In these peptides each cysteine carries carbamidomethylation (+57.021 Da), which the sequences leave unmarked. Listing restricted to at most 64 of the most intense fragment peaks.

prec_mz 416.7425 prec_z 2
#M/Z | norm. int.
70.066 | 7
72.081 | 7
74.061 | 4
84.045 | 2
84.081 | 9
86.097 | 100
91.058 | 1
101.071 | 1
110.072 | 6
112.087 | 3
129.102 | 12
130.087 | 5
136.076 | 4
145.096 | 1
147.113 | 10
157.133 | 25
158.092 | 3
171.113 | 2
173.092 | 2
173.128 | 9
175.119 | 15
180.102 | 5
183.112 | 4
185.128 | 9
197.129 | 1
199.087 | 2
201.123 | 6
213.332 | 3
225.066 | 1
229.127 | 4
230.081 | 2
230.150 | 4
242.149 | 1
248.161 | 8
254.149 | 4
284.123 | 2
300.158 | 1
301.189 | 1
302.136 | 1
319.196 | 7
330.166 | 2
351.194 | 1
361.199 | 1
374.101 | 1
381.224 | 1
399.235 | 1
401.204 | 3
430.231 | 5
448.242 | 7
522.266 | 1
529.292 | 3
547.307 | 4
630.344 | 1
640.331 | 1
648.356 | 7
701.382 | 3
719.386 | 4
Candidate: LATVEATK [very strong, 99%]
Chemical formula: C36H65N9O13
Calculated mass: 831.4702 Da
Cleavages seen: 7 of 7
Residues the ladder does not order: none
Peak identities:
ion	m/z
y(1) +K	147.11
y(2) +T	248.16
y(3) +A	319.20
y(4) +E	448.24
y(5) +V	547.31
y(6) +T	648.36
y(7) +A	719.39
b(2) +LA	185.13
y(1)-H2O	129.10
y(1)-NH3	130.09
y(2)-H2O	230.15
y(3)-H2O	301.19
y(4)-H2O	430.23
y(5)-H2O	529.29
y(6)-H2O	630.34
y(7)-H2O	701.38
y(7)-H2O^2	351.19
a(2)	157.13
int(AT-CO)	145.10
int(AT)	173.09
int(TV-CO)	173.13
int(TV-H2O)	183.11
int(TV)	201.12
int(EAT-H2O)	284.12
int(EAT)	302.14
int(TVE)	330.17
int(ATVE)	401.20
immonium V	72.08
immonium T	74.06
immonium E-H2O	84.05
immonium K-NH3	84.08
immonium L/I	86.10

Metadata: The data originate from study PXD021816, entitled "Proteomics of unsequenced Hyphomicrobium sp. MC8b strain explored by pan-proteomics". This sample is of Hyphomicrobium sp. MC8b origin. Recorded for this sample: strain: MC8b; material: cells; medium: mineral minimal medium; time: exponential phase; genome: PRJEB40967. Cleavage enzyme: trypsin. Spectra were acquired on Q Exactive HF.